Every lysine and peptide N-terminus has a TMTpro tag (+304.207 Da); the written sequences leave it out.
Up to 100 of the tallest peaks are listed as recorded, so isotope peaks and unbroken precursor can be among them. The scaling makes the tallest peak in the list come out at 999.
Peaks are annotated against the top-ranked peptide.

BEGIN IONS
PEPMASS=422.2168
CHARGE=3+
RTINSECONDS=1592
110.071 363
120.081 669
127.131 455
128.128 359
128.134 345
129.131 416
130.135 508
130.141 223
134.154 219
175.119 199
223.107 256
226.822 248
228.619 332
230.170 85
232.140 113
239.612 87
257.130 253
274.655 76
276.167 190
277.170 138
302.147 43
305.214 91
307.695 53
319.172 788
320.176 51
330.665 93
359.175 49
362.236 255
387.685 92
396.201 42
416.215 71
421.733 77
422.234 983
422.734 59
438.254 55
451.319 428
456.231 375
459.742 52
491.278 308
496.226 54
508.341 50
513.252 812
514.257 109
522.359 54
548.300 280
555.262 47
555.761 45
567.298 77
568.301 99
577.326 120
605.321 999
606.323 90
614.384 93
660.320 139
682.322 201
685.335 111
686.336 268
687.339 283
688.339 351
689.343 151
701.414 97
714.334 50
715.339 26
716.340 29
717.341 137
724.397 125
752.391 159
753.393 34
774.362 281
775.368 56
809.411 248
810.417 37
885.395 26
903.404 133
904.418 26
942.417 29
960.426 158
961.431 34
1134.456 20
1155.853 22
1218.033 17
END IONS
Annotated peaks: imm(H) at 110.071, imm(F) at 120.081, reporter at 127.131, reporter at 128.128, reporter at 128.134, reporter at 129.131, reporter at 130.135, reporter at 130.141, reporter at 134.154, y1 at 175.119, y4^2+ at 228.619, y2 at 232.140, y5^2+ at 257.130, y3-NH3 at 302.147, tag ion at 305.214, y3 at 319.172, y3 M+1 at 320.176, y6^2+ at 330.665, y7^2+ at 359.175, b1 at 362.236, y8^2+ at 387.685, precursor-H2O^3+ at 416.215, y4 at 456.231, b2 at 491.278, y5-NH3 at 496.226, y5 at 513.252, y5 M+1 at 514.257, b3 at 548.300, a4 at 577.326, b4 at 605.321, b4 M+1 at 606.323, y6 at 660.320, y7 at 717.341, a5 at 724.397, b5 at 752.391, b5 M+1 at 753.393, y8 at 774.362, y8 M+1 at 775.368, b6 at 809.411, b6 M+1 at 810.417, y9-H2O at 885.395, y9 at 903.404
Sequences that fit:
#1 GEGGFGHSGR 99%
Mass error: +0.4 ppm | Matched intensity: 67% | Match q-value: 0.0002 | Order taken from the database: none

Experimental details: Proteins were digested with trypsin. Data were collected on Orbitrap Fusion Lumos.